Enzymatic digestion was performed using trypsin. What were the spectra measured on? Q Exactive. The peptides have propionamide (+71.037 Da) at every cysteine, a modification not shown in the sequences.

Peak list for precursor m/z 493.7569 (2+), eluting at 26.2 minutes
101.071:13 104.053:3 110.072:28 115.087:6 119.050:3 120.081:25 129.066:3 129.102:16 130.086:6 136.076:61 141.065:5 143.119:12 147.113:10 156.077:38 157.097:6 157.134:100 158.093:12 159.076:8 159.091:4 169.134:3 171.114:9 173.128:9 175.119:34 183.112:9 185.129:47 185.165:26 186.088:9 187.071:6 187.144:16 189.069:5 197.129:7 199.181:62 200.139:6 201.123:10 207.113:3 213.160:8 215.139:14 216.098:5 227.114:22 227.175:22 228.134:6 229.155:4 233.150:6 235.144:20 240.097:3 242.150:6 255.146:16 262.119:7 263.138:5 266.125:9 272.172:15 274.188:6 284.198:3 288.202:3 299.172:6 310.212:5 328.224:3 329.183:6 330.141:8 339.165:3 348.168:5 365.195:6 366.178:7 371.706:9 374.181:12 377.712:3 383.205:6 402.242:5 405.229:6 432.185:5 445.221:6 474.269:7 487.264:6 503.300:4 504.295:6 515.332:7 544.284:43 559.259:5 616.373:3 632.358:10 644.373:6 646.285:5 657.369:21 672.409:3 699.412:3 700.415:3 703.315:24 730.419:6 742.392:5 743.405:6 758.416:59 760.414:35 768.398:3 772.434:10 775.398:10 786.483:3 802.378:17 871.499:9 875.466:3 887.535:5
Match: AIVGSNAFAH
How sure: near certain, 99%
Lower-ranked matches: none found
Share of listed intensity explained: 28%
Ions assigned: y1 156.077; y2 227.114; y3 374.181; y4 445.221; y5 559.259; y6 646.285; y7 703.315; y8 802.378; b2 185.129; b3 284.198; b8-H2O 742.392; a2 157.134; int GSNA 330.141; immonium H 110.072; immonium F 120.081